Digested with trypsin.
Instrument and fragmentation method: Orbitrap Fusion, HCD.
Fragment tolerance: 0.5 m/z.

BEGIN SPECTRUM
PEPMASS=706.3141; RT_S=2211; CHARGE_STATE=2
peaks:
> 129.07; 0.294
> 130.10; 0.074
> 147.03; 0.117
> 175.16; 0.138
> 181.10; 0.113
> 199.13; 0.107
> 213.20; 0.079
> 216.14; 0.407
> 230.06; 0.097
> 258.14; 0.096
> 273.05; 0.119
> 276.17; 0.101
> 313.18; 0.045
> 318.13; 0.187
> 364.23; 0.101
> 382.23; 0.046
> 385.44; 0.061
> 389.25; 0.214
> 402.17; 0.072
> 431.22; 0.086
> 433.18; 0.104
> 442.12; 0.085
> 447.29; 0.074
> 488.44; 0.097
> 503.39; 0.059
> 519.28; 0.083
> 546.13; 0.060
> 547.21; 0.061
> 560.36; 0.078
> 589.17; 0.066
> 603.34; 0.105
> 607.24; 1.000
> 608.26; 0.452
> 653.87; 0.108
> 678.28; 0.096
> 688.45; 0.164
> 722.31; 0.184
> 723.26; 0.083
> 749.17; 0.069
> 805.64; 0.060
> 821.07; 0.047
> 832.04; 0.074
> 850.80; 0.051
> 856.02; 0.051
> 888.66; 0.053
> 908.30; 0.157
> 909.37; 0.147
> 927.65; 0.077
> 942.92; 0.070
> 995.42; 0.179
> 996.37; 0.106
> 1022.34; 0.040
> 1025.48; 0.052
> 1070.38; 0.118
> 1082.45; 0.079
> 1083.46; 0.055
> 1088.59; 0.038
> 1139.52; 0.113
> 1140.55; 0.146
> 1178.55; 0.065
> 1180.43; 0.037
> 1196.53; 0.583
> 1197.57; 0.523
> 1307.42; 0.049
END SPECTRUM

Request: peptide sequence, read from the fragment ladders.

The precursor sits at m/z 706.3141 with charge 2+, so the neutral mass is 1410.614 Da.

Here is the y series, read from the C-terminus and starting from water plus a proton (19.018):
y1 175.16: +156.14 = R
y2 276.17: +101.01 = T
y(n) 607.24: +331.07 = an unread stretch
y(n) 722.31: +115.07 = D
y(n) 908.30: +185.99 = W
y(n) 995.42: +87.12 = S
y(n) 1082.45: +87.03 = S
y(n) 1139.52: +57.07 = G
y(n) 1196.53: +57.01 = G
Delta mass, final y ion to intact peptide (MH+): 215.09 = a gap (could be K/Q + S, or N + T, in either order)

From a start of one proton (1.007), the b ions read from the N-terminal end:
b2 216.14: +215.13 = a gap (could be K/Q + S, or N + T, in either order)
b3 273.05: +56.91 = G

Combined: [gap 215.13]GGSSWD[gap 331.07]TR. These steps give only the mass of each gap.

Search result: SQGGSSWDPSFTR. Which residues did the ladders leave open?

SQ accounts for the 215.13 gap (calc. 215.091).
PSF accounts for the 331.07 gap (calc. 331.153).
Calculated mass 1410.616 Da; observed 1410.614 Da.

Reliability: 99%
Matched peaks:
y1+	175.16
b2-NH3+	199.13
b2+	216.14
y2-H2O+	258.14
b3+	273.05
y2+	276.17
b4-NH3+	313.18
y5+	607.24
y5+ 13C	608.26
y12-H2O++	653.87
y6+	722.31
y6+ 13C	723.26
y7+	908.30
y8+	995.42
y8+ 13C	996.37
y9+	1082.45
y9+ 13C	1083.46
y10+	1139.52
y11-H2O+	1178.55
y11+	1196.53
y11+ 13C	1197.57